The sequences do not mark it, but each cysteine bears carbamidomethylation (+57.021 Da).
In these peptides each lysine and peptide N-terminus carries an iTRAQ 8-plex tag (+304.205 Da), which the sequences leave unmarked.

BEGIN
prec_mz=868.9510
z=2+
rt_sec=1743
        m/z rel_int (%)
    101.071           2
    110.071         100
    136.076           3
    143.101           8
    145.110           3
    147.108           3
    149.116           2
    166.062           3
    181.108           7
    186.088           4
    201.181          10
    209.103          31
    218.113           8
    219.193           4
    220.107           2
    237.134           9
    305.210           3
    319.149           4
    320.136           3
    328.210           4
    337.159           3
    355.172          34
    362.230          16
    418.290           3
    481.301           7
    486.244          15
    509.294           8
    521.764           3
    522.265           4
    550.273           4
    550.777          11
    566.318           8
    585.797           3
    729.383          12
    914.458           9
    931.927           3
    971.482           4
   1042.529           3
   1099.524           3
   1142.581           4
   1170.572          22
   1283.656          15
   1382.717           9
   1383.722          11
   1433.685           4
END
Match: GFGYGQGAGALVHAQ (confident)
Chemical formula: C71[13C]7H117N22[15N]O22
Matched intensity: 76%
Backbone bonds with an ion: 12 of 14
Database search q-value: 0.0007
Order not shown by the fragments: G5-Q6, A14-Q15
Annotated peaks:
Q immonium: 101.07
H immonium: 110.07
Y immonium: 136.08
internal HA-CO: 181.11
internal HA: 209.10
y(2): 218.11
internal VH: 237.13
whole tag: 305.21
y(3)-H2O: 337.16
y(3): 355.17
b(1): 362.23
a(2): 481.30
b(2): 509.29
b(3): 566.32
b(4): 729.38
b(6): 914.46
b(7): 971.48
b(8): 1042.53
b(9): 1099.52
a(10): 1142.58
b(10): 1170.57
b(11): 1283.66
b(12): 1382.72
b(12) isotope: 1383.72

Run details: The protease here was trypsin. Instrument used: Q Exactive.